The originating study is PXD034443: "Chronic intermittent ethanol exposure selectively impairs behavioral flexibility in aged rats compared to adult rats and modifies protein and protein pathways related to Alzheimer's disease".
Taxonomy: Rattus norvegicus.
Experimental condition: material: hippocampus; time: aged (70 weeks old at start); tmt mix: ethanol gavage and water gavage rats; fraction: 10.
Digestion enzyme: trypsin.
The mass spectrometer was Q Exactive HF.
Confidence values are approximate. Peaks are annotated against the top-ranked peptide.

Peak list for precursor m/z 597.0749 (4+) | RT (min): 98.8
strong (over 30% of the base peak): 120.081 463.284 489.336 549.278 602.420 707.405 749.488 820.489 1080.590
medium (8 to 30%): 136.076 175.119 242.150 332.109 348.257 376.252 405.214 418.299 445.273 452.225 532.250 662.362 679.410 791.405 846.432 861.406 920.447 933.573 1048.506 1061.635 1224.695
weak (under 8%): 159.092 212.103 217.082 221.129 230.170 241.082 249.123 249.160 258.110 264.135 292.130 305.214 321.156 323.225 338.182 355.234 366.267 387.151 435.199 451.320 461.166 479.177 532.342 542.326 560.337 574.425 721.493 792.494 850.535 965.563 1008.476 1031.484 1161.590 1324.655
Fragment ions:
- 549.278: y4
- 707.405: b4
- 820.489: b5
- 120.081: imm. F
- 463.284: b2
- 933.573: b6
- 348.257: a1
- 920.447: y7
- 662.362: y5
- 136.076: imm. Y
- 1048.506: y8
- 242.150: LQ internal
- 791.405: y6
- 1061.635: b7
- 1224.695: b8
- 679.410: a4
- 445.273: b2-18
- 532.250: y4-17
- 405.214: LQY internal
- 376.252: b1
- 452.225: y3
- 175.119: y1
- 305.214: cleaved tag
- 1161.590: y9
- 212.103: PN internal
- 258.110: QE internal
- 1031.484: y8-17
- 1324.655: y10
- 792.494: a5
- 532.342: a3
- 560.337: b3
- 435.199: y3-17
- 542.326: b3-18
- 387.151: QEE internal
- 292.130: QY internal
- 264.135: QY-28 internal
- 338.182: y2
- 321.156: y2-17
- 355.234: LLQ internal
Possible sequences: {"[TMTpro]-ASPFLLQYIQEEIPNYR": "very strong"}
Modified residues: a TMTpro tag on the N-terminus
Chemical formula: C105[13C]7H170N24[15N]2O31
Theoretical neutral mass: 2384.2701 Da
Precursor error: +0.2 ppm
Intensity explained: 66%
Source protein: Phosphoribosyl pyrophosphate synthase-associated protein 1 (Prpsap1, Q63468)
Location: 153-169
Taxon: Rattus norvegicus